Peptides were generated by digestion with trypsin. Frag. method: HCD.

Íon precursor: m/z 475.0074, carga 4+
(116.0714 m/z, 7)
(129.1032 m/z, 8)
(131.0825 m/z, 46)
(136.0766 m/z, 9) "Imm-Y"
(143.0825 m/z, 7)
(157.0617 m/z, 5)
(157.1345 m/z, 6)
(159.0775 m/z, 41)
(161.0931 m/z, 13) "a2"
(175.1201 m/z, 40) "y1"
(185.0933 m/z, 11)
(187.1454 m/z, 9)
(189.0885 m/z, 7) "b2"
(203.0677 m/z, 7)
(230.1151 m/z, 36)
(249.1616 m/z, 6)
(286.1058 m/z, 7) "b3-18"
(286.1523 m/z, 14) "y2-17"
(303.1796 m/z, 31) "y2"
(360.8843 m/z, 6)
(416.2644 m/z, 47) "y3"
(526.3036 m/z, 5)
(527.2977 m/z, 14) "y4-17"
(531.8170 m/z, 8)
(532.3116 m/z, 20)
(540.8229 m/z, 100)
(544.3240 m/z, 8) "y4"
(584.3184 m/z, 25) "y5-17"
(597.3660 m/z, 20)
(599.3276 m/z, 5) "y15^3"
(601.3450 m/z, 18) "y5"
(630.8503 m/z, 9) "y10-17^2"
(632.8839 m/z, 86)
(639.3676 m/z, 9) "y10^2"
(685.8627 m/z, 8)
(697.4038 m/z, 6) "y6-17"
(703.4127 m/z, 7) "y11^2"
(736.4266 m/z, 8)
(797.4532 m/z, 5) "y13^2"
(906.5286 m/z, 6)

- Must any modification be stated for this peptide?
  Nope.

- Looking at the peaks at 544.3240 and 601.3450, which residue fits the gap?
  Here the gap is 57.0210, a match for glycine (G) with its residue mass of 57.0215.

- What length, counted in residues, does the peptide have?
  Residue count: 16.

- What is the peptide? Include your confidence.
  TSDSTKMRIYLGQLQR (firm)